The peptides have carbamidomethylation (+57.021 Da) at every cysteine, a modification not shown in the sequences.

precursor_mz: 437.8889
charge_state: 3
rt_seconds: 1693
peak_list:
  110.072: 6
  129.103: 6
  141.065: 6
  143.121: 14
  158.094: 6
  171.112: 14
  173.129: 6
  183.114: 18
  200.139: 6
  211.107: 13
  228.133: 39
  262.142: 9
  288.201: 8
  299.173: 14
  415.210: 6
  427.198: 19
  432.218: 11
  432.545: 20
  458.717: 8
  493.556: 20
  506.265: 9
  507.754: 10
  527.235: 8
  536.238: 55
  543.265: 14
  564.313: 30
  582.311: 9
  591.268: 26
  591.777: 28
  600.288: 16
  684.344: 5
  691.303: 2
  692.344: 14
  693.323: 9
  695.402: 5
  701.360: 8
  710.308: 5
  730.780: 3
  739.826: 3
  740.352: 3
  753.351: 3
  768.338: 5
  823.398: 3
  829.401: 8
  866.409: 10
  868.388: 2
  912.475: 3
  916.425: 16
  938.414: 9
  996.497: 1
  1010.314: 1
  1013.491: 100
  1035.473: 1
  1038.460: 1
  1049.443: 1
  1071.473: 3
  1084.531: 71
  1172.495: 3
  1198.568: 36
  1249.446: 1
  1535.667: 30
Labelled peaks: 1013.491 [y8] | 1084.531 [y9] | 228.133 [b2] | 1198.568 [y10] | 591.268 [y10-NH3 2+] | 916.425 [y7] | 692.344 [y5] | 299.173 [b3] | 211.107 [b2-NH3] | 432.218 [precursor-NH3 3+] | 262.142 [y2] | 506.265 [y4] | 458.717 [y7 2+] | 829.401 [y6] | 129.103 [y1-H2O] | 110.072 [imm H] | 200.139 [a2] | 415.210 [y6 2+]
Ranking:
#1 LNAPSHWMLDK 0.99
Precursor error: +0.6 ppm
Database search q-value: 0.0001
Residues whose order the peaks leave open: M8-L9, D10-K11

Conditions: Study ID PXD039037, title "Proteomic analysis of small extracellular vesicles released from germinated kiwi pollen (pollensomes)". Species sampled: Actinidia chinensis. EVs pelleted by ultracentrifugation (100000 g) from germination medium, lysed in RIPA, S-trap trypsin digestion, RP-HPLC (C18 microflow) on TripleTOF 6600+, data-dependent acquisition (Top 30). The digesting enzyme was trypsin. MS used: TripleTOF 6600.